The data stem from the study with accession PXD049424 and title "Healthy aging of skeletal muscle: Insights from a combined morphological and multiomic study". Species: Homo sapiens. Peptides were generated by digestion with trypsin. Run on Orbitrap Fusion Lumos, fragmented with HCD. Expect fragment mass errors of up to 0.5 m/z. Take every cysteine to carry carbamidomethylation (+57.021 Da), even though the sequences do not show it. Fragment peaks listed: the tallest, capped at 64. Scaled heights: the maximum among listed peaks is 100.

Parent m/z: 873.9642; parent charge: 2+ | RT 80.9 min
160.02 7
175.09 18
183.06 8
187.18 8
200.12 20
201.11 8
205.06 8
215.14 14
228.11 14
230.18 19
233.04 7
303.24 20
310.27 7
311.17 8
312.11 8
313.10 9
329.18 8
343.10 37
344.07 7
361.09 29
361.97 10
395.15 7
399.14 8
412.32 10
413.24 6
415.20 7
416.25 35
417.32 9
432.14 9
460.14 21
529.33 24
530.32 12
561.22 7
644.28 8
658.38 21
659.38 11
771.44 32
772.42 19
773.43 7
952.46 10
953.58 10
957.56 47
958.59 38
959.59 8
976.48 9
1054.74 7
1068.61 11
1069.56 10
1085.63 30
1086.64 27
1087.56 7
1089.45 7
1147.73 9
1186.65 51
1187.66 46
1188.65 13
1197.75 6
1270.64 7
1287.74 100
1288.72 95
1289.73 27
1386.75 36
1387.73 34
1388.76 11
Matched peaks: y1 at 175.09; a2 at 205.06; b2-H2O at 215.14; b2 at 233.04; y2 at 303.24; b3-H2O at 343.10; b3 at 361.09; b3 M+1 at 361.97; y3-NH3 at 399.14; y3 at 416.25; y3 M+1 at 417.32; a4 at 432.14; b4 at 460.14; y4 at 529.33; b5 at 561.22; b6-H2O at 644.28; y5 at 658.38; y5 M+1 at 659.38; y6 at 771.44; y6 M+1 at 772.42; y7 at 957.56; b8 at 976.48; y8-NH3 at 1068.61; y8 at 1085.63; b9 at 1089.45; y9 at 1186.65; y9 M+1 at 1187.66; y10-NH3 at 1270.64; y10 at 1287.74; y10 M+1 at 1288.72; y11 at 1386.75; y11 M+1 at 1387.73
First choice: MTQVTTQWLEILQR
Assignment confidence: almost certain
Close rivals: none
Error: +0.2 ppm | Protein's organism: Homo sapiens | Precursor neutral mass: 1745.914 Da | Residues whose order the peaks leave open: M1-T2